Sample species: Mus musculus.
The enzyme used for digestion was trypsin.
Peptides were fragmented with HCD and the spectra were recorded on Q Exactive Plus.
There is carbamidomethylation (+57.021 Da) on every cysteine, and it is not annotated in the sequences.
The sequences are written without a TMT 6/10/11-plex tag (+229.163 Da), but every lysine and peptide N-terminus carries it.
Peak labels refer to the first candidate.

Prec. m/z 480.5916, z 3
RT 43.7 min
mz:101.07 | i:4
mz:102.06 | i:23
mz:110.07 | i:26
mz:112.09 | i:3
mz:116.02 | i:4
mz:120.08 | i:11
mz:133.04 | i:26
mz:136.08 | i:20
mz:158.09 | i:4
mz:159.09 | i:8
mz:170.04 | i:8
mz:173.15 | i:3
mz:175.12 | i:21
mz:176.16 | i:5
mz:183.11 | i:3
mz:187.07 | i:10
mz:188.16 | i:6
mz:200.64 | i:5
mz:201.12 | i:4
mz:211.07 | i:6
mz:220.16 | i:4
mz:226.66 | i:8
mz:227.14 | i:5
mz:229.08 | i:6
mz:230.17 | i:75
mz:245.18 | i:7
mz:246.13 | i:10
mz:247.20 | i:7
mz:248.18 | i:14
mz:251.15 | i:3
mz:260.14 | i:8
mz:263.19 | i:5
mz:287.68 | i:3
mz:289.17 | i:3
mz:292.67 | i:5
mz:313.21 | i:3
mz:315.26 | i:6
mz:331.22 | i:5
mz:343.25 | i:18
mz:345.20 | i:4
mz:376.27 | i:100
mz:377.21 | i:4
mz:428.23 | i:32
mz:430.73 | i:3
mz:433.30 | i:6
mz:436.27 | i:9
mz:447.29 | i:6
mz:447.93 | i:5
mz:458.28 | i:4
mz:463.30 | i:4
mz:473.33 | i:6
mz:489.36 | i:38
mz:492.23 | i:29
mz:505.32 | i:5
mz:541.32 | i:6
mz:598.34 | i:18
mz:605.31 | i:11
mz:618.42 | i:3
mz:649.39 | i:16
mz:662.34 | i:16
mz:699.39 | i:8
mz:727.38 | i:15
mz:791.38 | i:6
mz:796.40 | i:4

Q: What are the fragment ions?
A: 376.27 (y1 +K) | 489.36 (y2 +L) | 245.18 (y2²⁺) | 649.39 (y3 +C) | 377.21 (b1 +M(+15.99)) | 492.23 (b2 +D) | 605.31 (b3 +L) | 662.34 (b4 +G) | 791.38 (b5 +E) | 428.23 (b2-CH4SO) | 541.32 (b3-CH4SO) | 598.34 (b4-CH4SO) | 727.38 (b5-CH4SO) | 102.06 (imm(E)) | 133.04 (imm(C(cam))) | 230.17 (cleaved tag)

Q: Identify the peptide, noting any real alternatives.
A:
  M(+15.99)DLGECLK: confident

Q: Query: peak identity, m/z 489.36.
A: mz=489.36; ion=y2; description=the last 2 residues (LK), charge 1+

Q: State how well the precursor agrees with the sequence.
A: Theoretical m/z = 480.5928, thus error = -2.5 ppm.